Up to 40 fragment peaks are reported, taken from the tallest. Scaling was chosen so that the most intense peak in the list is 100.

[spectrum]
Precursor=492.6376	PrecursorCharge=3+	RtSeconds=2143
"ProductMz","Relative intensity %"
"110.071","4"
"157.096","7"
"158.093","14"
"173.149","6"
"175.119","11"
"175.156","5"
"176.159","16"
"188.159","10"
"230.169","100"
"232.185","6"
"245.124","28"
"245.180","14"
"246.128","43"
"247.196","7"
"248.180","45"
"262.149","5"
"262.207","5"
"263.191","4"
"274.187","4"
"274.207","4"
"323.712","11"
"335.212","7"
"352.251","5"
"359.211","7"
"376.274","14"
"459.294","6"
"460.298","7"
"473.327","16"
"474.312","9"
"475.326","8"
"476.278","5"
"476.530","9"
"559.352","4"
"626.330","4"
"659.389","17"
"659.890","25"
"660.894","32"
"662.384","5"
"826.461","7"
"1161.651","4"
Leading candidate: (+229.16)-EAESK(+229.16)PK(+229.16)
Chance of being right: 0.90
Modifications: a TMT 6/10/11-plex tag on the N-terminus, a TMT 6/10/11-plex tag on K5 and a TMT 6/10/11-plex tag on K7
Molecular formula: C57[13C]12H117N12[15N]3O19
Monoisotopic mass: 1474.8964 Da
Bond coverage: 3 of 6
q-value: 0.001
Taxon: Mus musculus
Order taken from the database: A2-K5
Peak identities: 230.169 is cleaved tag, 359.211 is b1, 376.274 is y1, 473.327 is y2, 559.352 is y6++

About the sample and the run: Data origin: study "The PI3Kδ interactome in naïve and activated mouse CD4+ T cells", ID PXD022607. Material from Mus musculus was analysed. Sample conditions: material: CD4+ T cell blasts; extract: streptavidin affinity purification; mixed: p110δ-AviTag vs control pull-down, unstimulated vs TCR-stimulated. Protease used: trypsin. MS/MS on Q Exactive Plus, fragmentation by HCD.